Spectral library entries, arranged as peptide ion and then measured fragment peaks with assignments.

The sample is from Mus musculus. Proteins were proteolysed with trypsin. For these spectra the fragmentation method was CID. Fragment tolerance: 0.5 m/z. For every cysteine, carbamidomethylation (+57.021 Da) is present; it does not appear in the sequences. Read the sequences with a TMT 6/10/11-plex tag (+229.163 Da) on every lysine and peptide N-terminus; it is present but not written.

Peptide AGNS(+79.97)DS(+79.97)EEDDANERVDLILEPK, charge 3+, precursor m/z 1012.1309
473.19 [11] [y2]
474.23 [2] [y2 isotope]
656.20 [5]
715.20 [4] [y4]
721.08 [5]
754.14 [3] [b5]
778.66 [2]
811.04 [4]
813.76 [21] [y12++ or b13-H3PO4++]
828.23 [2] [y5]
842.82 [2]
871.25 [15] [y13++]
891.45 [2] [b14-H3PO4++]
920.24 [2]
921.24 [3] [b6]
928.15 [2]
929.13 [4]
935.53 [6]
941.39 [38] [y6]
946.26 [2]
947.13 [100]
949.24 [3]
950.02 [6]
951.00 [6]
953.09 [9]
955.09 [4]
961.58 [3]
963.51 [7]
968.10 [6]
985.63 [5]
987.95 [8]
989.22 [3]
990.89 [3]
993.17 [3]
994.33 [6]
996.73 [3]
998.54 [3] [b16-H3PO4++]
1000.30 [3]
1047.75 [4]
1056.27 [2]
1057.67 [5]
1073.97 [8]
1092.36 [8] [y17-H3PO4++]
1097.15 [2]
1111.83 [3]
1125.58 [4]
1141.33 [4]
1149.76 [3]
1150.43 [3]
1161.11 [3]
1168.29 [3]
1174.59 [2]
1183.82 [6]
1184.90 [2]
1213.24 [3]
1216.75 [2]
1217.59 [2]
1228.19 [2]
1232.87 [7]
1233.84 [2]
1281.56 [3]
1282.39 [5]
1312.28 [2]
1410.12 [2]
Estimated probability: 99%

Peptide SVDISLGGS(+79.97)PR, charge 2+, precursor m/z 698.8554
230.09 [9]
272.09 [42] [y2]
376.36 [8]
398.09 [9] [y4-H3PO4 or b2-H2O]
455.04 [7] [y5-H3PO4]
528.10 [12]
531.16 [100] [b3]
532.02 [12] [b3 isotope]
535.52 [14]
567.87 [10]
577.74 [7]
592.62 [17]
600.83 [14]
603.23 [7]
614.23 [18]
618.02 [8]
619.76 [15]
631.60 [8]
632.33 [13]
634.65 [9]
636.88 [8]
640.84 [62]
655.42 [7] [y7-H3PO4]
658.75 [23]
660.25 [20]
666.13 [58] [y6]
667.03 [7] [y6 isotope]
668.02 [7]
669.67 [17]
671.79 [15]
674.36 [39]
676.35 [8]
677.25 [10]
680.53 [21]
681.18 [15]
682.10 [7]
684.71 [16]
686.68 [16]
689.74 [82] [precursor-H2O++]
690.72 [9]
729.28 [7]
730.23 [7]
731.21 [11] [b5]
738.73 [7]
768.19 [64] [y8-H3PO4]
778.30 [7]
779.33 [8]
783.19 [9]
844.35 [20] [b6]
866.23 [15] [y8]
883.24 [11] [y9-H3PO4]
901.36 [11] [b7]
922.16 [15]
923.28 [13]
958.26 [7]
982.28 [10]
1027.35 [85] [b9-H3PO4]
1069.24 [16]
1070.30 [10]
1124.29 [9]
1140.28 [7]
1141.49 [14]
1143.53 [7]
1153.14 [7]
Estimated probability: 99%

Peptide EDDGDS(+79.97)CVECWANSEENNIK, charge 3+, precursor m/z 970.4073
376.23 [29] [y1]
489.30 [9] [y2]
588.96 [6]
603.26 [8] [y3]
688.25 [4]
700.29 [5] [y4-NH3]
717.33 [20] [y4]
786.21 [8]
788.76 [7]
797.43 [12] [y11++]
817.86 [5]
824.32 [6]
825.30 [6]
846.17 [14]
861.62 [6]
867.35 [16] [b12++]
872.14 [6]
883.52 [12]
899.14 [6]
905.15 [10]
910.45 [5]
912.37 [21]
916.54 [8]
919.44 [6]
921.44 [100]
925.54 [8]
926.38 [8]
941.82 [6]
945.90 [21]
947.35 [4]
952.59 [20]
956.47 [4]
958.74 [38] [b14-H2O++]
961.26 [7]
1044.66 [7]
1062.62 [14] [y7]
1069.44 [5]
1111.95 [5] [y17-H3PO4++]
1116.30 [4]
1117.78 [5]
1121.56 [4]
1159.43 [8] [y8-NH3]
1171.76 [8]
1176.45 [10] [y8]
1177.44 [5] [y8 isotope]
1187.21 [13] [b8]
1188.08 [4] [b8 isotope]
1202.10 [4]
1210.33 [9]
1211.30 [8]
1218.26 [8]
1218.95 [8] [y18++ or b19-H3PO4++]
1247.35 [4]
1258.80 [14] [b19-H2O++ or b19-NH3++]
1267.65 [86] [b19++]
1273.04 [4]
1316.33 [17] [b9]
1317.46 [9] [b9 isotope]
1476.37 [10] [b10]
1477.44 [7] [b10 isotope]
1662.47 [9] [b11]
1663.42 [5] [b11 isotope]
1733.40 [6] [b12]
1734.43 [7] [b12 isotope]
Estimated probability: 99%

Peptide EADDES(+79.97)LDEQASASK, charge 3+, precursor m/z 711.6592
373.14 [4]
376.29 [26] [y1]
377.20 [4] [y1 isotope]
401.88 [3]
427.25 [4]
462.39 [4]
463.26 [64] [y2]
464.18 [9] [y2 isotope]
516.30 [5] [y3-H2O]
527.26 [4] [b3-H2O]
534.42 [23] [y3]
543.77 [6] [b8-H3PO4++]
562.58 [4]
577.01 [3]
603.31 [8] [y4-H2O]
608.37 [14] [b9-H3PO4++]
618.60 [3]
621.26 [25] [y4]
622.36 [6] [y4 isotope]
644.53 [4]
646.22 [5]
648.14 [5]
653.69 [9]
657.09 [6]
657.87 [4]
658.69 [7]
661.12 [3]
662.82 [39]
664.33 [7]
666.97 [18]
668.98 [7]
673.03 [4] [y10++]
684.89 [7]
687.25 [10]
689.72 [3]
692.18 [15] [y5]
693.65 [13]
694.84 [11]
697.10 [8]
698.55 [4]
699.74 [28]
702.77 [15]
721.34 [11] [b10++]
742.48 [8]
747.75 [9] [b11-H2O++]
751.22 [3] [b12-H3PO4++]
756.81 [100] [b11++]
777.98 [7]
786.81 [3] [b13-H3PO4++]
789.12 [4]
791.37 [28] [b12-H2O++]
800.34 [23] [b12++]
826.82 [85] [b13-H2O++]
830.59 [5] [b14-H3PO4++]
835.50 [10]
836.21 [10] [b13++]
865.36 [4]
867.40 [4]
870.39 [10] [b14-H2O++]
879.37 [46] [b14++]
880.75 [3]
971.25 [11]
1184.57 [8] [b8]
1313.35 [5] [b9]
Estimated probability: 99%